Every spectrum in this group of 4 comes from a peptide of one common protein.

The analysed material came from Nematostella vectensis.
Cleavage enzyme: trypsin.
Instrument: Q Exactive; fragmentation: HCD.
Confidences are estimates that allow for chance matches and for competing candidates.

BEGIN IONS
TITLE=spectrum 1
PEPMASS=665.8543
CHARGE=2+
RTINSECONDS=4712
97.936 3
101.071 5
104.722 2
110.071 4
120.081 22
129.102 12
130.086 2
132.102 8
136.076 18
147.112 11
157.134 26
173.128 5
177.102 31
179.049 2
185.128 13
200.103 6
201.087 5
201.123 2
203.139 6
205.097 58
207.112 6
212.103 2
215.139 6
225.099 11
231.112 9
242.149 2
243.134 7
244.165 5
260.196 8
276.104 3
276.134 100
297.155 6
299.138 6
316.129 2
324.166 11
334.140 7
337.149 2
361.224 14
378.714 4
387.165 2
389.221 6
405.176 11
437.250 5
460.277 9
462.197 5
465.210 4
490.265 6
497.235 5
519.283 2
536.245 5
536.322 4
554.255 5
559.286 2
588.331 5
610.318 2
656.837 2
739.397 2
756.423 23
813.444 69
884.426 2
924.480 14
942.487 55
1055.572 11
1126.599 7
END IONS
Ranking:
1. GFAIEGPAQAEIK [99%]
Assigned peaks:
- 276.134: b3
- 813.444: y8
- 205.097: b2
- 177.102: a2
- 157.134: AI-28 internal
- 756.423: y7
- 120.081: imm(F)
- 924.480: y9-18
- 361.224: a4
- 185.128: AI internal
- 129.102: y1-18
- 1055.572: y10
- 147.112: y1
- 460.277: y4
- 260.196: y2
- 243.134: IE internal
- 1126.599: y11
- 389.221: b4
- 215.139: IE-28 internal
- 200.103: AQ internal
- 297.155: PAQ internal
- 497.235: PAQAE internal
- 588.331: y5
- 101.071: imm(Q)
- 201.087: AE internal
- 378.714: y7(2+)
- 130.086: y1-17
- 739.397: y7-17
- 519.283: y10-18(2+)
- 610.318: PAQAEI internal

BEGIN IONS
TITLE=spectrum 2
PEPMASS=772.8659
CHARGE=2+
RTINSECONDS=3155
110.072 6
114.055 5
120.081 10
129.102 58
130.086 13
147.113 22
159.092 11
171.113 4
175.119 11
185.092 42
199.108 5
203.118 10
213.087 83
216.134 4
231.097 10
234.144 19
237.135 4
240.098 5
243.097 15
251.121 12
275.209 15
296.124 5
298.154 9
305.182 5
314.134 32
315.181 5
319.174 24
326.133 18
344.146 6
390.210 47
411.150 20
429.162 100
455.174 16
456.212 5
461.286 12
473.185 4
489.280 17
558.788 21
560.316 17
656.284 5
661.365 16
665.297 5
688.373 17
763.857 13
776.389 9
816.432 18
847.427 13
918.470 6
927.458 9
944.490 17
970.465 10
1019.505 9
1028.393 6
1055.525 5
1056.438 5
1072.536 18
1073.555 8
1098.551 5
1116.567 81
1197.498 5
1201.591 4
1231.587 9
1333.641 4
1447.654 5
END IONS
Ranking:
1. PDTDPTAADAEWKK [99%]
Assigned peaks:
- 429.162: b4
- 213.087: b2
- 1116.567: y10
- 129.102: y1-18
- 185.092: a2
- 314.134: b3
- 147.113: y1
- 558.788: y10(2+)
- 411.150: b4-18
- 661.365: y5
- 275.209: y2
- 130.086: y1-17
- 847.427: y7
- 763.857: precursor-18(2+)
- 461.286: y3
- 159.092: imm(W)
- 1019.505: y9
- 1231.587: y11
- 776.389: y6
- 918.470: y8
- 296.124: b3-18
- 315.181: WK internal
- 1447.654: y13
- 1098.551: y10-18
- 199.108: PT internal
- 171.113: PT-28 internal

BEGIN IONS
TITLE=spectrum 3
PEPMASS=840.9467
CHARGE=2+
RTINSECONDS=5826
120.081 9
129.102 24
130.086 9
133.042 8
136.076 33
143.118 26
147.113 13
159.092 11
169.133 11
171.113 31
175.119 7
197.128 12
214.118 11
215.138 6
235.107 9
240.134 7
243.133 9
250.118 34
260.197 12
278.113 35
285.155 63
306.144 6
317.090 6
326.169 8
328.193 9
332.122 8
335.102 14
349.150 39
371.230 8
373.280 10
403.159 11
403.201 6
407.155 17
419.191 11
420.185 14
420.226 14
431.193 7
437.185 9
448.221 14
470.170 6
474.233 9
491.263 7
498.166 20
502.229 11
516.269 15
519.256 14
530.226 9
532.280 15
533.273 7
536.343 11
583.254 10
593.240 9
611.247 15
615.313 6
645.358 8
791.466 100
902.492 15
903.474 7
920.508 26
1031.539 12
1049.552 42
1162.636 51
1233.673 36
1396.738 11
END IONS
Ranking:
1. AVNYALEEPGTYILK [99%]
Assigned peaks:
- 791.466: y7
- 285.155: b3
- 1162.636: y10
- 1049.552: y9
- 349.150: NYA internal
- 1233.673: y11
- 278.113: NY internal
- 250.118: NY-28 internal
- 136.076: imm(Y)
- 171.113: b2
- 920.508: y8
- 143.118: a2
- 129.102: y1-18
- 516.269: y9-18(2+)
- 902.492: y8-18
- 532.280: PGTYI internal
- 420.226: a4
- 519.256: b5
- 448.221: b4
- 147.113: y1
- 260.197: y2
- 1031.539: y9-18
- 536.343: y4
- 502.229: b5-17
- 214.118: VN internal
- 419.191: PGTY internal
- 1396.738: y12
- 373.280: y3
- 235.107: YA internal
- 243.133: LE internal
- 130.086: y1-17
- 645.358: PGTYIL internal
- 903.474: y8-17
- 491.263: a5
- 431.193: b4-17
- 615.313: b6-17
- 215.138: LE-28 internal

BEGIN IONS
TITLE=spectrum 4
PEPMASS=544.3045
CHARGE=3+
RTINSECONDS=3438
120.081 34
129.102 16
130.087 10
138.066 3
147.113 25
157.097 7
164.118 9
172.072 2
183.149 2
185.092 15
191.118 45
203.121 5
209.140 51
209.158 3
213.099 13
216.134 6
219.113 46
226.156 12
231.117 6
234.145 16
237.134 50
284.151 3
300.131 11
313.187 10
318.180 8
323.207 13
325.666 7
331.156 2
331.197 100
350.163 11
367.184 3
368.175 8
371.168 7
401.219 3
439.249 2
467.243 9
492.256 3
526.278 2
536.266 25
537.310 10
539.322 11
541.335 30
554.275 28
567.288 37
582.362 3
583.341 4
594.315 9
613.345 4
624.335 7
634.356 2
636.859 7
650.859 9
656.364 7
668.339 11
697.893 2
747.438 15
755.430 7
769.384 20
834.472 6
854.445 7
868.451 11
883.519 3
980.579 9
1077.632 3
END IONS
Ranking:
1. HVMVSPPKVDPIPSK [99%]
Assigned peaks:
- 331.197: y3
- 209.140: a2
- 237.134: b2
- 541.335: y5
- 554.275: b5
- 536.266: b5-18
- 147.113: y1
- 129.102: y1-18
- 234.145: y2
- 185.092: SP internal
- 323.207: PPK internal
- 226.156: PK internal
- 539.322: y10(2+)
- 350.163: b3-18
- 130.087: y1-17
- 313.187: y3-18
- 467.243: b4
- 980.579: y9
- 594.315: b11(2+)
- 650.859: b12(2+)
- 368.175: b3
- 656.364: y6
- 157.097: y3-18(2+)
- 755.430: y7
- 216.134: y2-18
- 231.117: VM internal
- 203.121: VM-28 internal
- 1077.632: y10
- 883.519: y8
- 526.278: a5
- 697.893: y13(2+)
- 439.249: a4
- 634.356: PPKVDP internal

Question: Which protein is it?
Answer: Calponin-homology (CH) domain-containing protein (NEMVEDRAFT_v1g239614, A7RNL3).